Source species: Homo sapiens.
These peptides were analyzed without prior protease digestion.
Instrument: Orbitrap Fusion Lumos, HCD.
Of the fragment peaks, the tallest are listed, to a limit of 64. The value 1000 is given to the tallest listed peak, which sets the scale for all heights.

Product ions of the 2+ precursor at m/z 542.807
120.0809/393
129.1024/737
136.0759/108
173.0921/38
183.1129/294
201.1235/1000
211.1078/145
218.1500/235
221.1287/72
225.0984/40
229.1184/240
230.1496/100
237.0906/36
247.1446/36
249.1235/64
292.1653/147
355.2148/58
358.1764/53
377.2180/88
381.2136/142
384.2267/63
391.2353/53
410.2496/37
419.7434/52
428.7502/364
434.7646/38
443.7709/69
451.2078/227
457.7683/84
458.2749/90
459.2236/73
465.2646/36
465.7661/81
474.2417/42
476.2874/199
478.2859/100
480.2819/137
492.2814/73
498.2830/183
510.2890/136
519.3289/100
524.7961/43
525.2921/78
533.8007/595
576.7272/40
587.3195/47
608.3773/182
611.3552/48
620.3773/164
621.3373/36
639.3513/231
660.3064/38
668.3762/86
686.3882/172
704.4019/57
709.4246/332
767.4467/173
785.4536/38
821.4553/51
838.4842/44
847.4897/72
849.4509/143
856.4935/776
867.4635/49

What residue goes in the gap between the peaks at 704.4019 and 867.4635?
With a residue mass of 163.0633, tyrosine (Y) matches the gap of 163.0616.

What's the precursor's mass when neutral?
M = (m/z − 1.00728) × 2 = 1083.599 Da.

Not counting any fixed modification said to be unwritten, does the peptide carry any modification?
No, nothing to report.

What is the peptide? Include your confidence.
EVFTKVYKA
Assignment confidence: 0.99

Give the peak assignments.
m/z 218.1500: y2
m/z 381.2136: y3
m/z 480.2819: y4
m/z 608.3773: y5
m/z 709.4246: y6
m/z 355.2148: y6^2
m/z 856.4935: y7
m/z 428.7502: y7^2
m/z 478.2859: y8^2
m/z 229.1184: b2
m/z 704.4019: b6
m/z 867.4635: b7
m/z 498.2830: b8^2
m/z 838.4842: y7-H2O
m/z 419.7434: y7-H2O^2
m/z 211.1078: b2-H2O
m/z 358.1764: b3-H2O
m/z 459.2236: b4-H2O
m/z 587.3195: b5-H2O
m/z 686.3882: b6-H2O
m/z 849.4509: b7-H2O
m/z 201.1235: a2
m/z 533.8007: precursor-H2O^2
m/z 221.1287: FT-CO internal
m/z 230.1496: TK internal
m/z 247.1446: VF internal
m/z 249.1235: FT internal
m/z 292.1653: YK internal
m/z 377.2180: FTK internal
m/z 391.2353: KVY internal
m/z 476.2874: VFTK internal
m/z 492.2814: TKVY internal
m/z 519.3289: KVYK internal
m/z 120.0809: immonium F
m/z 136.0759: immonium Y